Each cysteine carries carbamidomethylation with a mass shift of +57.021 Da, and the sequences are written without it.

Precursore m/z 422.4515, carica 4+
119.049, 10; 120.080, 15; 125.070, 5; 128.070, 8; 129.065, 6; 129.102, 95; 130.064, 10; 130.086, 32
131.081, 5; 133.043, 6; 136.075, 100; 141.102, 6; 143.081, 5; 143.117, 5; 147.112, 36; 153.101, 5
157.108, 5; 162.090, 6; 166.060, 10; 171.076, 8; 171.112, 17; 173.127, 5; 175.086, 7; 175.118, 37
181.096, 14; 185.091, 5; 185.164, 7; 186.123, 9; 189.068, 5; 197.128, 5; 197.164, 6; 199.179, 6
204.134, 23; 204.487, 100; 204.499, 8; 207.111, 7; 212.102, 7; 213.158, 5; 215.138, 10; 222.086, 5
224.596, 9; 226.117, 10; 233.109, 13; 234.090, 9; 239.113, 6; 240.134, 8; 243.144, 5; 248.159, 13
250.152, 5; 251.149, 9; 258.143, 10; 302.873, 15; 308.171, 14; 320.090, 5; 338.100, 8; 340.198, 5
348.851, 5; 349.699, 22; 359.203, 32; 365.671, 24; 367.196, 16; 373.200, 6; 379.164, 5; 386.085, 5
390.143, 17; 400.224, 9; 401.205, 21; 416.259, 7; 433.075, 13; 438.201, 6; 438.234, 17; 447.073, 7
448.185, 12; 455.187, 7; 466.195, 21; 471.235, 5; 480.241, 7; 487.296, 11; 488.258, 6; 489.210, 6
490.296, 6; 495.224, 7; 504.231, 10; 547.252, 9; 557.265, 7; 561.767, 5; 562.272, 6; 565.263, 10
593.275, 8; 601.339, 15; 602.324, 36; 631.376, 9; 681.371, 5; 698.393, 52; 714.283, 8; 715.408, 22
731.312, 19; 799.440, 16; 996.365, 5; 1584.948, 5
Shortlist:
  KSM[+31.9898]SVYCTPNKPSR, 85%
Calculated monoisotopic mass: 1685.7865 Da
Source protein: Sarcoplasmic/endoplasmic reticulum calcium ATPase 2 (Atp2a2, O55143)
Protein positions: 492-505
Residues the ladder does not order: K1-M3, P12-S13
Peaks accounted for:
- 133.04: Imm-C(cam)
- 136.08: Imm-Y
- 157.11: y1-H2O
- 175.12: y1
- 224.60: b4-H2O²⁺
- 320.09: internal SM[+31.9898]S-H2O
- 338.10: internal SM[+31.9898]S
- 340.20: internal PNK
- 349.70: y6²⁺
- 359.20: y3
- 379.16: b3
- 400.22: y7²⁺
- 438.20: a4
- 448.19: b4-H2O
- 466.20: b4
- 471.24: y8-H2O²⁺
- 480.24: y8²⁺
- 487.30: y4
- 547.25: b5-H2O
- 561.77: y9²⁺
- 562.27: y9²⁺ M+1
- 565.26: b5
- 601.34: y5
- 681.37: y6-NH3
- 698.39: y6
- 799.44: y7

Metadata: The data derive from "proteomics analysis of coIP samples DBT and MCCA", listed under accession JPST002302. Organism(s): Mus musculus. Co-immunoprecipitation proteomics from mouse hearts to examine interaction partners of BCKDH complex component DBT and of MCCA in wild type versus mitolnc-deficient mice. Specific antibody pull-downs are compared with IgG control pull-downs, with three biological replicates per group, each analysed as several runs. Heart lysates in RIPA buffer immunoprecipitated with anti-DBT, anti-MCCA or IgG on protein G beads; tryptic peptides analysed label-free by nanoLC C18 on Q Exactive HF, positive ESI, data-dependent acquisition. Conditions of this sample: genotype: wild type; treatment: anti-MCCA antibody pull-down. Protein cleavage by trypsin. How were the ions fragmented? By HCD.